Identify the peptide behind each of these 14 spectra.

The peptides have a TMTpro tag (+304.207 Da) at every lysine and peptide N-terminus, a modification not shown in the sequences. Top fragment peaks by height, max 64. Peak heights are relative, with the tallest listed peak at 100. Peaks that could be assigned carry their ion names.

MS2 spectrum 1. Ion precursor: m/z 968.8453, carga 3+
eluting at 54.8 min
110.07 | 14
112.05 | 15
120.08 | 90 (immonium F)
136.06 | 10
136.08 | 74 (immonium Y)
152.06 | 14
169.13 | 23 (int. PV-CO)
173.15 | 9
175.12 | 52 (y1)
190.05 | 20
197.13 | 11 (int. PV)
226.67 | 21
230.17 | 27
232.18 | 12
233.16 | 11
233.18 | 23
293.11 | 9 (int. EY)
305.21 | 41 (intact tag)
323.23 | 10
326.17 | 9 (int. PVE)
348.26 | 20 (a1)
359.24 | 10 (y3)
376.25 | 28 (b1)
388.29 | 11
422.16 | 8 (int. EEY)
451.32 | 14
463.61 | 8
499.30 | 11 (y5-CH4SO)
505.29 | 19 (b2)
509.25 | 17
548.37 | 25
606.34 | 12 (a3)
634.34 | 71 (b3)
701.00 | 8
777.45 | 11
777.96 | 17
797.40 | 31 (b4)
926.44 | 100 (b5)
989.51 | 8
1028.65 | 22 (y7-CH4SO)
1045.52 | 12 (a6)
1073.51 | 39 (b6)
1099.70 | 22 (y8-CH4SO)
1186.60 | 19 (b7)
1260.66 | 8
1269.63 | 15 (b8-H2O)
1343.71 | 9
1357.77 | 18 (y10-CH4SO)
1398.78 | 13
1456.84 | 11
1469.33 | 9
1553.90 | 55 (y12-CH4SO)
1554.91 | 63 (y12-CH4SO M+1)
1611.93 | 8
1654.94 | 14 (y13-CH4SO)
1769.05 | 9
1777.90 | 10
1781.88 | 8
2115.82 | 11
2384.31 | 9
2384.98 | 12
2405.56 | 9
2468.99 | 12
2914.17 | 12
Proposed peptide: AEEYEFLTPVEEAPKGM(+15.99)LAR 90%
Mods: oxidation on M17; Chemical formula: C118[13C]14H208N26[15N]4O40S; Error: -3.3 ppm; Share of listed intensity explained: 66%; Order taken from the database: T8-M17, L18-A19

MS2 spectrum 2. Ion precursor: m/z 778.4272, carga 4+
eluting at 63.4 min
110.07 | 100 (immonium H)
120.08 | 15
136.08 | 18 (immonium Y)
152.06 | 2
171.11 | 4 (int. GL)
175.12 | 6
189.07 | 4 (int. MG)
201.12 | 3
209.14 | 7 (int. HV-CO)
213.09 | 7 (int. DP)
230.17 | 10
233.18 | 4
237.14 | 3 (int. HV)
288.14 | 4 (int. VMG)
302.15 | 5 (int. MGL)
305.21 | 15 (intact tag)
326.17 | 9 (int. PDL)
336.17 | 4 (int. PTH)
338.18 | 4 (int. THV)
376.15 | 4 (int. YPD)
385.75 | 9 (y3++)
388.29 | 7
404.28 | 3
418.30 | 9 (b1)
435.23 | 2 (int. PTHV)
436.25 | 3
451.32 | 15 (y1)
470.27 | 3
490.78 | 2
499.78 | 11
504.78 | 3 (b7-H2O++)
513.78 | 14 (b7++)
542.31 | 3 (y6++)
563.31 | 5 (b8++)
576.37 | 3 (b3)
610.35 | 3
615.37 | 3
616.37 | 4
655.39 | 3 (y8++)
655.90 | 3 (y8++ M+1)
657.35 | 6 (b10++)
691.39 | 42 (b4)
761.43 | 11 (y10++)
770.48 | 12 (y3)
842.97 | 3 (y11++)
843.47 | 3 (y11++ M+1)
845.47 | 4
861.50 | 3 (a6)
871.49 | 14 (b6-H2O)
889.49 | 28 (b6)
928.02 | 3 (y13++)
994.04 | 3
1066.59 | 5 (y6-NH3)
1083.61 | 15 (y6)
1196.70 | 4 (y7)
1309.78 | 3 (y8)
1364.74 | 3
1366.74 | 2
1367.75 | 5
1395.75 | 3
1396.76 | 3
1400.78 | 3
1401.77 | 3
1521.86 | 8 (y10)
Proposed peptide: LGTDPTHVMGLYPDLLPTDYRK 99%
Mods: only the fixed ones; Chemical formula: C129[13C]14H226N30[15N]4O40S; Error: +0.9 ppm; Share of listed intensity explained: 80%; Order taken from the database: G2-T3, P5-T6, P13-D14, P17-D19, Y20-R21

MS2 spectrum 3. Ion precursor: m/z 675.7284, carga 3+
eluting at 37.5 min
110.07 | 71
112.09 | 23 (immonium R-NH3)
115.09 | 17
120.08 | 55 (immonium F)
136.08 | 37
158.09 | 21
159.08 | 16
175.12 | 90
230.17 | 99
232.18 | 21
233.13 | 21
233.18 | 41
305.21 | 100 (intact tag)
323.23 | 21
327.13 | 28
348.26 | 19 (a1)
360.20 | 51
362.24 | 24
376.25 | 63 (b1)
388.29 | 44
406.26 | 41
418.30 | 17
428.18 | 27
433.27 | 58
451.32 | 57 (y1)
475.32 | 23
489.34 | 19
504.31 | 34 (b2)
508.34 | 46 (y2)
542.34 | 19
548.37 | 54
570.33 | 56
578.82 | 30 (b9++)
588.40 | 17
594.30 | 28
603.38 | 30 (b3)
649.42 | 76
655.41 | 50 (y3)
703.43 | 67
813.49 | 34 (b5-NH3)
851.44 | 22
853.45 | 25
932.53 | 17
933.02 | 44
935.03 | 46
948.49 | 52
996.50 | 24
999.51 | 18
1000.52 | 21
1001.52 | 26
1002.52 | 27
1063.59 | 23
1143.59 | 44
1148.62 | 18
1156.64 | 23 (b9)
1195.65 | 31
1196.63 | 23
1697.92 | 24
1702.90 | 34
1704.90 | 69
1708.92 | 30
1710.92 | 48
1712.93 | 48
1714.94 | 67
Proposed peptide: AQVARPGGDTIFGK 99%
Mods: only the fixed ones; Chemical formula: C78[13C]14H151N21[15N]4O25; Error: -1.5 ppm; Share of listed intensity explained: 23%; Order taken from the database: A4-D9, T10-I11

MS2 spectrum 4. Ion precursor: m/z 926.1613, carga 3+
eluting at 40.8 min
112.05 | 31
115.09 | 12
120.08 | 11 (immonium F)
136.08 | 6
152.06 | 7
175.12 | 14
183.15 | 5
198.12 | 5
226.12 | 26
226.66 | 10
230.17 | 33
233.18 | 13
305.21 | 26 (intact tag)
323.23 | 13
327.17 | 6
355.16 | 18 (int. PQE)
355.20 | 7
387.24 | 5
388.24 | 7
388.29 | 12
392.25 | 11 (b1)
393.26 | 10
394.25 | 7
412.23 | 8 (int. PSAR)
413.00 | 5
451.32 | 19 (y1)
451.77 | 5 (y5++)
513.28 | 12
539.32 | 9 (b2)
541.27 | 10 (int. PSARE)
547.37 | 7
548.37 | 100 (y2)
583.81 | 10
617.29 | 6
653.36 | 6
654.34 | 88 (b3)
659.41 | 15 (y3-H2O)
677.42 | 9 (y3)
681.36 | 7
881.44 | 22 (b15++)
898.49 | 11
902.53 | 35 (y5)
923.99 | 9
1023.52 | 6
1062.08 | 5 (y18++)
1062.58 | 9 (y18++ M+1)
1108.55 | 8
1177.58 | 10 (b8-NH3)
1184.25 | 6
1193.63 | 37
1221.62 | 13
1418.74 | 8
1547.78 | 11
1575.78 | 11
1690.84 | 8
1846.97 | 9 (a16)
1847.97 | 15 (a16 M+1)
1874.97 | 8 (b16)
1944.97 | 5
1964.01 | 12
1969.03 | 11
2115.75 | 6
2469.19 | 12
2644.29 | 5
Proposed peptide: SFDPSAREPPGSTAGLPQEPK 90%
Mods: only the fixed ones; Chemical formula: C110[13C]14H196N28[15N]4O39; Error: -2.4 ppm; Share of listed intensity explained: 49%; Order taken from the database: P4-G15, P17-Q18

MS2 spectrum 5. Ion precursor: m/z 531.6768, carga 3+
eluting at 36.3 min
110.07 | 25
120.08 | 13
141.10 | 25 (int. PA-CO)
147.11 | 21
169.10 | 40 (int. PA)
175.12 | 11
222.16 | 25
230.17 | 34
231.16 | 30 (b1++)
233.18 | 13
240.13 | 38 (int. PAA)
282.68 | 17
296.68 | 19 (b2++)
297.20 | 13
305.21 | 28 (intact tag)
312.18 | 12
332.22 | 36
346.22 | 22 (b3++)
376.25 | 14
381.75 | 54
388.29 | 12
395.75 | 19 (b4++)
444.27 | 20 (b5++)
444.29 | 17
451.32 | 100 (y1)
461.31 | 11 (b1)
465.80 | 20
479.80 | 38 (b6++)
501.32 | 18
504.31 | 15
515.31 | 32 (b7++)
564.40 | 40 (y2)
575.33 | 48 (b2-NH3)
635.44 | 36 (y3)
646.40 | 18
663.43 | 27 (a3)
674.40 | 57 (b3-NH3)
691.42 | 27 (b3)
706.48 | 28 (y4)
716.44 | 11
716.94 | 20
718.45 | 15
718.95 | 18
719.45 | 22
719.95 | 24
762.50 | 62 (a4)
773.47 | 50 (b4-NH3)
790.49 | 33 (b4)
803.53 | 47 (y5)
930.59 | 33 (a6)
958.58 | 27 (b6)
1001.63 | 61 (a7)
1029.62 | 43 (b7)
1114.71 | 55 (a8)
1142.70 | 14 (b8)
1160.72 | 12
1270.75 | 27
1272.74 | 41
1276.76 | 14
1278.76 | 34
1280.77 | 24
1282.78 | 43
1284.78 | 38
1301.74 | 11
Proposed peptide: RMVVPAALK 99%
Mods: only the fixed ones; Chemical formula: C60[13C]14H131N15[15N]4O16S; Error: -0.5 ppm; Share of listed intensity explained: 60%; Order taken from the database: none

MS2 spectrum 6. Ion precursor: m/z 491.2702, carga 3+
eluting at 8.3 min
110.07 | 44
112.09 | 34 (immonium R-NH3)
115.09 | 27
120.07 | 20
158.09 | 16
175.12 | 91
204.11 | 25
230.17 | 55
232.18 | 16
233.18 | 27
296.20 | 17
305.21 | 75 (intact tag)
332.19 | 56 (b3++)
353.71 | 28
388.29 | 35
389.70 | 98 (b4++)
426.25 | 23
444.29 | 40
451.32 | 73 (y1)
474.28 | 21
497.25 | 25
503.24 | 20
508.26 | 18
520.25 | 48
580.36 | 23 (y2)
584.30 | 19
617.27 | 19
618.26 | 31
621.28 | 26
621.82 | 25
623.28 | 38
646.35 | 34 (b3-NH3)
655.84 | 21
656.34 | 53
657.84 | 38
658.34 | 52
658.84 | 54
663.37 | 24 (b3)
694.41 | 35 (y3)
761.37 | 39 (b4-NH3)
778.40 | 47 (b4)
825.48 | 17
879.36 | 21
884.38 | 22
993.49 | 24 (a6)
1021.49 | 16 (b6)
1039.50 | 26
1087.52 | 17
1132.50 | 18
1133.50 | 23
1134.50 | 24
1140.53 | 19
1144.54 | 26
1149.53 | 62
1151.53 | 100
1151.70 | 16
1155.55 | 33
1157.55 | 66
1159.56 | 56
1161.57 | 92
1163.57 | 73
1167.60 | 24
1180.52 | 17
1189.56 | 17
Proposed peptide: RSDDNEK 98%
Mods: only the fixed ones; Chemical formula: C48[13C]14H104N14[15N]4O22; Error: -2.4 ppm; Share of listed intensity explained: 25%; Order taken from the database: R1-D3

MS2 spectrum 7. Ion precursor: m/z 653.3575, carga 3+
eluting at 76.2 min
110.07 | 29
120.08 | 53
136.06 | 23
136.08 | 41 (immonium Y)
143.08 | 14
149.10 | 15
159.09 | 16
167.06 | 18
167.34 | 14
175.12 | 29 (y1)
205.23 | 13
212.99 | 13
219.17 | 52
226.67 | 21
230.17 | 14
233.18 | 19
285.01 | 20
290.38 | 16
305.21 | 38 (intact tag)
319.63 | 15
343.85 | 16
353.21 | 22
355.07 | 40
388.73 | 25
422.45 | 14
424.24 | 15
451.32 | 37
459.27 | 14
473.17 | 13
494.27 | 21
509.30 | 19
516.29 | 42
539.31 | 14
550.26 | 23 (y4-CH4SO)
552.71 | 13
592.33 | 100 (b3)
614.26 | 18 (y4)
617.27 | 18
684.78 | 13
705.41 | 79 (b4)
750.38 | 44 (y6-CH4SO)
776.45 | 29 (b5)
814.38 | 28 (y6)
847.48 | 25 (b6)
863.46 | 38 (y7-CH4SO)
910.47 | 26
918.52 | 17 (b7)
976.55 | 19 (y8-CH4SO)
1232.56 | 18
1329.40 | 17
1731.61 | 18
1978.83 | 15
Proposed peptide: SAELAAALLSIYM(+15.99)ER 99%
Mods: oxidation on M13; Chemical formula: C80[13C]7H145N19[15N]2O27S; Error: -0.4 ppm; Share of listed intensity explained: 40%; Order taken from the database: S1-E3, S10-I11, Y12-E14

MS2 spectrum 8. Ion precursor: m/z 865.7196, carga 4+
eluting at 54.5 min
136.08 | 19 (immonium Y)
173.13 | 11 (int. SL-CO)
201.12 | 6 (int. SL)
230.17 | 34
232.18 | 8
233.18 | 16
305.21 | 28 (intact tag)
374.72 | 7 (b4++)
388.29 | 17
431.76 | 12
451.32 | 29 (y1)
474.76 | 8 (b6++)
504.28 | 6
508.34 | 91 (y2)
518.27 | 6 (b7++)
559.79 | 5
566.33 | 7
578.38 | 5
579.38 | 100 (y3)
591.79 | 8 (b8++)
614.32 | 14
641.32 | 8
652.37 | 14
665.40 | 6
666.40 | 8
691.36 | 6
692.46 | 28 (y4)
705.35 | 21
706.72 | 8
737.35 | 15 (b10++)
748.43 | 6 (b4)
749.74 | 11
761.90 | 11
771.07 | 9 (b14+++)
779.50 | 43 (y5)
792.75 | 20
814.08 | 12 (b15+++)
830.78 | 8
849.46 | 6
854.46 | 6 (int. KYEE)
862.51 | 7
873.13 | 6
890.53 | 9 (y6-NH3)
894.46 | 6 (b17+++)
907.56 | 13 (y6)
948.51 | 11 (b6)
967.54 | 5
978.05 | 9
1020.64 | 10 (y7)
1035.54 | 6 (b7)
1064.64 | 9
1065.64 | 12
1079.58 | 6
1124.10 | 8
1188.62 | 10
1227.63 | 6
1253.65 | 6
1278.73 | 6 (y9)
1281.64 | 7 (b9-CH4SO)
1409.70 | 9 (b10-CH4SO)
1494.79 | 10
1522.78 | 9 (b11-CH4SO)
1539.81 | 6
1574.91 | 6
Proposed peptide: SRAEAESM(+15.99)YQIKYEELQSLAGK 99%
Mods: oxidation on M8; Chemical formula: C133[13C]21H250N32[15N]6O48S; Error: -1.3 ppm; Share of listed intensity explained: 59%; Order taken from the database: S1-E4, A5-E6, Y9-Q10, I11-Y13

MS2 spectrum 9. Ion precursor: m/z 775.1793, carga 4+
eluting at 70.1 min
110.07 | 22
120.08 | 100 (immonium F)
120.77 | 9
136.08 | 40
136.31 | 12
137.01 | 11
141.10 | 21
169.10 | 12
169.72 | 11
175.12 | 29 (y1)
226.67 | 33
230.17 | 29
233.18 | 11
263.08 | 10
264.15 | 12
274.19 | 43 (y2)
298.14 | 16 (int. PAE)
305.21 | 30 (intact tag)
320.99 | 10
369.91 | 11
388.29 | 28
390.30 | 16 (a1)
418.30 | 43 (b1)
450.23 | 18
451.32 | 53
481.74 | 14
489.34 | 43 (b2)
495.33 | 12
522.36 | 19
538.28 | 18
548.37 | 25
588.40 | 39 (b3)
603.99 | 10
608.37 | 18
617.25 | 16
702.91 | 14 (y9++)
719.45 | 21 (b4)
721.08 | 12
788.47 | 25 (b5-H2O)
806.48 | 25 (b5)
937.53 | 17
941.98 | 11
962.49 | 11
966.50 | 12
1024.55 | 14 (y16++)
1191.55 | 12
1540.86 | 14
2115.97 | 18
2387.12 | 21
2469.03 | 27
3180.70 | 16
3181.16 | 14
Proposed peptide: IAVMSFPAEGVESALKNNIEDVR 90%
Mods: only the fixed ones; Chemical formula: C124[13C]14H227N31[15N]4O42S; Error: +3.4 ppm; Share of listed intensity explained: 41%; Order taken from the database: F6-P7, A8-A14, L15-D21

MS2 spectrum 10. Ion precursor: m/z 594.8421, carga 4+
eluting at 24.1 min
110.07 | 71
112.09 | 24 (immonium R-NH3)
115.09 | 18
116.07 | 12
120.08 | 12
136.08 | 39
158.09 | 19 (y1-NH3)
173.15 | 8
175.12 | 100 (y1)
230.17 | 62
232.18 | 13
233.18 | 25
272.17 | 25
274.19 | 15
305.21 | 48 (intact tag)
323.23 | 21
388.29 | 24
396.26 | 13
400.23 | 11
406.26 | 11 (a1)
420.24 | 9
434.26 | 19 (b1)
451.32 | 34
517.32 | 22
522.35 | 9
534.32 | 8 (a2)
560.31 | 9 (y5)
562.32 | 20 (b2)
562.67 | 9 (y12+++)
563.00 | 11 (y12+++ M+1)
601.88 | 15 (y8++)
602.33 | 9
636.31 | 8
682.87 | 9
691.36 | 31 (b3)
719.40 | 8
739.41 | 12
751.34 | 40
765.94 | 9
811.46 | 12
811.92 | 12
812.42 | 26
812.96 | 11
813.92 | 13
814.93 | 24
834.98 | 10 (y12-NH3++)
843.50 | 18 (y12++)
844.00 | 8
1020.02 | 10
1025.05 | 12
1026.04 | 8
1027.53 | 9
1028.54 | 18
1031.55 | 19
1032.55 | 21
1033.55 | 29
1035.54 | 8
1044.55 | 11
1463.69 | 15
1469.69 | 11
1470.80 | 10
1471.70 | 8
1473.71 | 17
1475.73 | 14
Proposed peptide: EQEPTERPLKGIQSR 90%
Mods: only the fixed ones; Chemical formula: C90[13C]14H176N26[15N]4O32; Error: -1.1 ppm; Share of listed intensity explained: 29%; Order taken from the database: P4-R7, P8-K10, G11-S14

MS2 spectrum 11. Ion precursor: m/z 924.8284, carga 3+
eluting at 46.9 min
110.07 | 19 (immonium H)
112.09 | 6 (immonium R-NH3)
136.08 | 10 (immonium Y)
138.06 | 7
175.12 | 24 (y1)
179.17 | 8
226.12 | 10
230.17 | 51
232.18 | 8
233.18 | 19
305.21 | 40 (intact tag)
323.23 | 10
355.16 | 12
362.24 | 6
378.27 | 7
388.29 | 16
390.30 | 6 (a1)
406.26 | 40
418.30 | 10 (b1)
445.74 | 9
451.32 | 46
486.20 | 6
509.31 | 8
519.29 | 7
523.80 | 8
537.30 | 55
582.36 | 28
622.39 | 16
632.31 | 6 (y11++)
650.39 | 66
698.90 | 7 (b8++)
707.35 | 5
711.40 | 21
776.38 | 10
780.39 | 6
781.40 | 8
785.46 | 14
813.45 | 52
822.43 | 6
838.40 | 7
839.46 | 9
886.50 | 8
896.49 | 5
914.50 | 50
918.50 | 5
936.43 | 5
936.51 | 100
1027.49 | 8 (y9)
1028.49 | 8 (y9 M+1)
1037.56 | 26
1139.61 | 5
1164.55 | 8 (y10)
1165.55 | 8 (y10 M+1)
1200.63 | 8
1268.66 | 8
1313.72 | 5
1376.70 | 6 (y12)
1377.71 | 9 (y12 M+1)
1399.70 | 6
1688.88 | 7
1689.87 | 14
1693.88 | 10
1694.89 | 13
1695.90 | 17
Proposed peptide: ISGASEKDIVHSGLAYTMER 90%
Mods: only the fixed ones; Chemical formula: C108[13C]14H200N28[15N]4O38S; Error: -5.0 ppm; Share of listed intensity explained: 17%; Order taken from the database: S2-D8, S12-E19

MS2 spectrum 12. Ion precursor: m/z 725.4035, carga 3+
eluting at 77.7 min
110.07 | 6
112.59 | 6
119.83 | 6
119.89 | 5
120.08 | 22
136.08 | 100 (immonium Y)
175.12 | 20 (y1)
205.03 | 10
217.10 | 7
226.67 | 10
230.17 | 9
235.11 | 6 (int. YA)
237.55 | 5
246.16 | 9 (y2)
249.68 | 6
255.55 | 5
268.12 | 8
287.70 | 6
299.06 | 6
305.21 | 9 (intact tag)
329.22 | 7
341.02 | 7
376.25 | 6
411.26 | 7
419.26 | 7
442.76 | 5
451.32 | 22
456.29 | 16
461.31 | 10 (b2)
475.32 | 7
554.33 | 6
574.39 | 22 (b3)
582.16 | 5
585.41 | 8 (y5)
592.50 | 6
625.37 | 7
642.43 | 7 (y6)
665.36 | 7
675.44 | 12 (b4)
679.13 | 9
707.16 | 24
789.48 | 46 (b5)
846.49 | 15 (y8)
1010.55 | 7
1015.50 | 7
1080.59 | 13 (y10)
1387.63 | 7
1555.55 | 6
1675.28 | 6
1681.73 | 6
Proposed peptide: VGLTNYAAAYCTGLLLAR 99%
Mods: only the fixed ones; Chemical formula: C92[13C]7H161N23[15N]2O27S; Error: -0.2 ppm; Share of listed intensity explained: 48%; Order taken from the database: V1-G2, Y6-A8, A9-Y10, C11-T12

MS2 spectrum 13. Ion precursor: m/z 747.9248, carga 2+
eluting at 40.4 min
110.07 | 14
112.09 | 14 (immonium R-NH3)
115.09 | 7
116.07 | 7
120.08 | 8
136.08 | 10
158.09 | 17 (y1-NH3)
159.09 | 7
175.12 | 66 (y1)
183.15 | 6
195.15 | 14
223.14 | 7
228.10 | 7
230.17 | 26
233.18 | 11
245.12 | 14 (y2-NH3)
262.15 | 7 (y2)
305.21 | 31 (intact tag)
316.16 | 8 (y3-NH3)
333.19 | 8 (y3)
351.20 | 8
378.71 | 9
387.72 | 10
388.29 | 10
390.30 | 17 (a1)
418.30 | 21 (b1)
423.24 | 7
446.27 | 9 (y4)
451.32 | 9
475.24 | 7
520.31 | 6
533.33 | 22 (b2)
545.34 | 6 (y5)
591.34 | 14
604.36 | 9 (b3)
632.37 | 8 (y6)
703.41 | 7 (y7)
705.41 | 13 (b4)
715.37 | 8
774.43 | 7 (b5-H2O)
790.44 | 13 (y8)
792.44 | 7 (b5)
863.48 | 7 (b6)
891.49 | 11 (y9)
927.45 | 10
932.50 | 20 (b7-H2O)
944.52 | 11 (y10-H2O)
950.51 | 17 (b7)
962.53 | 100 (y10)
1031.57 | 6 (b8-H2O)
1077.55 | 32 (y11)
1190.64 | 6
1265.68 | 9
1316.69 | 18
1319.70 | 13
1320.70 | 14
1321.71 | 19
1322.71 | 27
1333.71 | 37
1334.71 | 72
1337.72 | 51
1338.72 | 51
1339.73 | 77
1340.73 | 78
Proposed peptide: IDATSASVLASR 99%
Mods: only the fixed ones; Chemical formula: C57[13C]7H112N16[15N]2O22; Error: -1.6 ppm; Share of listed intensity explained: 42%; Order taken from the database: none

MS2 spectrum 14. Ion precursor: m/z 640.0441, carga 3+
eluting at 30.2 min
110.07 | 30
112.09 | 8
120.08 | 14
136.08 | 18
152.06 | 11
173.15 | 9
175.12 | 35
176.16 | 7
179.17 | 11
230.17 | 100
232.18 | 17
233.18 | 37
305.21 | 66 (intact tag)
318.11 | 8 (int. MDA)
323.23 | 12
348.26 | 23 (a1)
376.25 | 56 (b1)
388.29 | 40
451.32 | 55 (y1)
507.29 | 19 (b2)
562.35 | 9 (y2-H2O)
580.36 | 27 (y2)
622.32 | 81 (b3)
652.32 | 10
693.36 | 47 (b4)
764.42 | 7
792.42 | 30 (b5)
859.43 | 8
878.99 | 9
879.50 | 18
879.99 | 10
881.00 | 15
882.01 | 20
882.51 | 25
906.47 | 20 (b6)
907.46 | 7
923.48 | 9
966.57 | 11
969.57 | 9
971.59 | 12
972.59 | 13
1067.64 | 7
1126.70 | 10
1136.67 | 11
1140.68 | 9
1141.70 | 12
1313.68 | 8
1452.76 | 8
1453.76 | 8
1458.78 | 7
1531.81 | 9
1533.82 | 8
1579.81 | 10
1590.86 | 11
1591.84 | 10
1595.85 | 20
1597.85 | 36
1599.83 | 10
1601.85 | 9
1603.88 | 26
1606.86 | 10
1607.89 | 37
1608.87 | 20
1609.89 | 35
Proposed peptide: AMDAVNKEK 99%
Mods: only the fixed ones; Chemical formula: C65[13C]21H147N15[15N]6O24S; Error: -3.7 ppm; Share of listed intensity explained: 34%; Order taken from the database: none

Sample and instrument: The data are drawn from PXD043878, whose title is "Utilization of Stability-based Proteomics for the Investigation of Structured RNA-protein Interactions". The sample was sourced from Homo sapiens. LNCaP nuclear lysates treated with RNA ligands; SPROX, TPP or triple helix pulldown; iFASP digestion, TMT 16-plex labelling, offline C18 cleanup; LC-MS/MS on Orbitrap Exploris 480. Experimental condition: strain: LNCaP; material: nuclear lysate. Enzyme: trypsin. Measured on Orbitrap Exploris 480 (HCD).